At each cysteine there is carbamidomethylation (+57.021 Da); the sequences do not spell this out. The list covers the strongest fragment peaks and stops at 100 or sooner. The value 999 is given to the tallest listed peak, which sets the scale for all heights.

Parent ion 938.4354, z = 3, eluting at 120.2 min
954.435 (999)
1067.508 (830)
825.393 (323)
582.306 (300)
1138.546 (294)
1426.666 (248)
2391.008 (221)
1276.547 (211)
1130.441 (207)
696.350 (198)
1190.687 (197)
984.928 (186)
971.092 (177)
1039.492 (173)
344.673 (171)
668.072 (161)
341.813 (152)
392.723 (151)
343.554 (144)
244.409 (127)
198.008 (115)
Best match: LSDYYYHADFLSEAALEENPYFR (90%)
Modifications: none
Chemical formula: C131H177N29O41
Monoisotopic mass: 2812.2657 Da
Precursor mass error: +6.6 ppm
Bond coverage: 5 of 22
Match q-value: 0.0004
Species: Mus musculus
Measured neutral mass: 2812.284 Da
Residues whose order the peaks leave open: L1-A14, A15-L16, P20-R23
Fragment annotation:
582.306,y4+
696.350,y5+
825.393,y6+
954.435,y7+
1138.546,y9+

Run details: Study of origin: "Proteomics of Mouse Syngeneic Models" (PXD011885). Source organism: Mus musculus. Recorded for this sample: strain: A20; tumor type: B cell lymphoma; extract: membrane-enriched fraction. Digestion protease: trypsin. Setup: Q Exactive, HCD.